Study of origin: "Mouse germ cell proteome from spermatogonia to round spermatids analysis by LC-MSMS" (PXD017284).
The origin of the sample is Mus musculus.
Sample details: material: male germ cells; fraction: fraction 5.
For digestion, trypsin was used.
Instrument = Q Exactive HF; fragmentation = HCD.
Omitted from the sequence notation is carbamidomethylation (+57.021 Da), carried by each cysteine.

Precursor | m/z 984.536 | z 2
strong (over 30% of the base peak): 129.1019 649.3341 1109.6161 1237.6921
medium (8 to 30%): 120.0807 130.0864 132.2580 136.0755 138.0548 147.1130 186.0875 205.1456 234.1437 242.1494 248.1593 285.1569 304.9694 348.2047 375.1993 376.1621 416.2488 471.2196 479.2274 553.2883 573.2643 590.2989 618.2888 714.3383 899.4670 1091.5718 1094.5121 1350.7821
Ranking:
  IENNFLKPLHIGLNMSK (secure)
Modified residues: none
Chemical formula: C89H146N24O24S
Calculated monoisotopic mass: 1967.0663 Da
Share of listed intensity explained: 72%
Backbone bonds with an ion: 9 of 16
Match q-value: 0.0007
Protein's organism: Mus musculus
What each peak is:
120.08 imm F
129.10 y1-H2O
130.09 y1-NH3
147.11 y1
234.14 y2
285.16 int(GLN)
348.20 int(PLH)
375.20 int(NFL)
376.16 int(NNF)
471.22 b4
479.23 y4
618.29 b5
649.33 y6
714.34 b6-NH3
899.47 y8
1109.62 y10
1237.69 y11
1350.78 y12